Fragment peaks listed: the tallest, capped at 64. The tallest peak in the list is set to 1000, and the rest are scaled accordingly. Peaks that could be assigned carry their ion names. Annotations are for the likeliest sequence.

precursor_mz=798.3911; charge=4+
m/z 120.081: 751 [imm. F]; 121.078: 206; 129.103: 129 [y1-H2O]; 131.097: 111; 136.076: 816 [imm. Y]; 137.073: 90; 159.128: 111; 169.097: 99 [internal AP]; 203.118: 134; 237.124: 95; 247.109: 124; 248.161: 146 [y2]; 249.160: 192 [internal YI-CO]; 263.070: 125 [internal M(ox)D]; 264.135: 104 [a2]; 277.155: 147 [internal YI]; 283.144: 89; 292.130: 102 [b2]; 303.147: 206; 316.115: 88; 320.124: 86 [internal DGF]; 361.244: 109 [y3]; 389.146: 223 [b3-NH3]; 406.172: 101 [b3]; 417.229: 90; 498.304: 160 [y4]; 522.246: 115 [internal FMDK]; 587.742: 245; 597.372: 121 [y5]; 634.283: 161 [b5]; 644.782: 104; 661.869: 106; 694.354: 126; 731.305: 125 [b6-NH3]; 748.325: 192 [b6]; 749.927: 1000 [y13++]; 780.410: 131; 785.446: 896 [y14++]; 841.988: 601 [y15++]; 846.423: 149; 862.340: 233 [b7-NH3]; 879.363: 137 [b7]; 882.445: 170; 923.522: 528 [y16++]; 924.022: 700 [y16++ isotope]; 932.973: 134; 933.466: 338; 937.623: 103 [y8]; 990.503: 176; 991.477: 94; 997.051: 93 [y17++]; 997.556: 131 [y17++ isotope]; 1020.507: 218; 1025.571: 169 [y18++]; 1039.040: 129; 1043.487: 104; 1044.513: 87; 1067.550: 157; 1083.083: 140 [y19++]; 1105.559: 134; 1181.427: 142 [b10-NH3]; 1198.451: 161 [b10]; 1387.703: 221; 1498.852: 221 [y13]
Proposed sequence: QYNLDNMM(ox)DGFYIAPAFMDKLVVHITK
Certainty: fairly high, 95%
Mods: oxidation on M8
Formula: C145H220N34O41S3
Error: +0.5 ppm
Bonds covered: 17 of 26
Protein's organism: Arabidopsis thaliana
Measured neutral mass: 3189.535 Da

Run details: The sample comes from Arabidopsis thaliana. Recorded for this sample: material: aerial parts; treatment: wind 4 m/s for 5 min; genotype: MKK1-TurboID transgenic. Run on Orbitrap Fusion Lumos.